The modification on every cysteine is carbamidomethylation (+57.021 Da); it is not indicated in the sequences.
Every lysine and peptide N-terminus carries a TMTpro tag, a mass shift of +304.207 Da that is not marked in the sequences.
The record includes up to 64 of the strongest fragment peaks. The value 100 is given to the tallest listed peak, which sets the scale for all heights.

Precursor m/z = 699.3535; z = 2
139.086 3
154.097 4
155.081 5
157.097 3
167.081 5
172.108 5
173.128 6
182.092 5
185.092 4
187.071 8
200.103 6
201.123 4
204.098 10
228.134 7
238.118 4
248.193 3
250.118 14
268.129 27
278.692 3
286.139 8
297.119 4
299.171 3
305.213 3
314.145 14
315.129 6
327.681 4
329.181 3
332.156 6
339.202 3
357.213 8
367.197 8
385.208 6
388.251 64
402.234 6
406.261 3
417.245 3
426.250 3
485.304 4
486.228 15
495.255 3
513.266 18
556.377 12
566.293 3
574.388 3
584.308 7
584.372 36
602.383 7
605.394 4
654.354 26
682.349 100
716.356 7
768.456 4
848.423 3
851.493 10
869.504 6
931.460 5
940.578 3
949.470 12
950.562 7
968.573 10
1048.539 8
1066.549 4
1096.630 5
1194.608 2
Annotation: 204.098 [y(2)], 332.156 [y(3)], 716.356 [y(7)], 486.228 [b(1)], 682.349 [b(3)], 1066.549 [b(7)], 1194.608 [b(8)], 187.071 [y(2)-NH3], 314.145 [y(3)-H2O], 315.129 [y(3)-NH3], 485.304 [b(2)-H3PO4], 584.372 [b(3)-H3PO4], 768.456 [b(5)-H3PO4], 848.423 [b(5)-H2O], 869.504 [b(6)-H3PO4], 949.470 [b(6)-H2O], 968.573 [b(7)-H3PO4], 1048.539 [b(7)-H2O], 1096.630 [b(8)-H3PO4], 654.354 [a(3)], 157.097 [internal-PS-CO], 167.081 [internal-PS-H2O], 172.108 [internal-QA-CO], 173.128 [internal-TV-CO], 185.092 [internal-PS], 200.103 [internal-QA], 201.123 [internal-TV], 228.134 [internal-VQ], 268.129 [internal-PST-H2O], 286.139 [internal-PST], 299.171 [internal-VQA], 329.181 [internal-TVQ], 385.208 [internal-VPST], 513.266 [internal-PSTVQ], 305.213 [cleaved tag]
Peptide call: T(ph)PVPSTVQAN
Confidence: secure
Mods: phosphorylation on T1 | Molecular formula: C51[13C]7H98N13[15N]2O22P | Calculated mass: 1396.6924 Da | Precursor mass error: +0.0 ppm | Matched intensity: 65% | Source protein: Cdc42 effector protein 1 (CDC42EP1, Q00587) | Protein positions: 367-376 | Taxon: Homo sapiens | Observed mass: 1396.692 Da | Cleavage: one end was not made by the enzyme | Residues the ladder does not order: P2-V3, P4-V7, A9-N10

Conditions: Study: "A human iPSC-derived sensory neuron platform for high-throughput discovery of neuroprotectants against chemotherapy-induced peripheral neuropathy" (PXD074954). The sample under study is from Homo sapiens. The sample: run type: fraction series; extract: Fe-NTA phosphopeptide enrichment; fraction: 7. The proteins had been digested by trypsin. Note that the data were acquired on Orbitrap Ascend with HCD fragmentation.